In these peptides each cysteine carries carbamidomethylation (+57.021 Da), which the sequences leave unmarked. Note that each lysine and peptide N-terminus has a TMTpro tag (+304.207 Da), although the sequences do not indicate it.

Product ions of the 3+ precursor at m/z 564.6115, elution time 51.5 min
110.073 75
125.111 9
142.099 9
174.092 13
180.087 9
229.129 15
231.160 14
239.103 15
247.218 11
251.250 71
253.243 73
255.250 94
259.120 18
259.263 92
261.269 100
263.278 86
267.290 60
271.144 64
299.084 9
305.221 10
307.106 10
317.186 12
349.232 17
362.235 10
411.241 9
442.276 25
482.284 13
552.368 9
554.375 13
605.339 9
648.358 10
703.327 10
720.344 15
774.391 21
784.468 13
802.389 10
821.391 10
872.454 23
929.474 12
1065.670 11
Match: GNEDTPYEAVHR, probable, 90%
Molecular formula: C66[13C]7H111N19[15N]2O25
Calculated monoisotopic mass: 1690.8236 Da
Error: -6.4 ppm
Explained intensity: 15%
Cleavages seen: 6 of 11
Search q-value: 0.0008
Protein match: 3 beta-hydroxysteroid dehydrogenase type 7 (Hsd3b7, G3I7C5)
Location: 145-156
Protein's organism: Cricetulus griseus
Observed mass: 1690.813 Da
Assigned peaks: 110.07 (Imm-H), 774.39 (y6), 720.34 (b4), 482.28 (y4), 703.33 (b4-NH3), 362.24 (b1), 821.39 (b5), 411.24 (y3)

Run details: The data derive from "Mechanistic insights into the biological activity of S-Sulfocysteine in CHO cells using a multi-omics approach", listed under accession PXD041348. The sample under study is from Cricetulus griseus. The proteins underwent trypsin digestion. Instrument for these spectra: timsTOF Pro.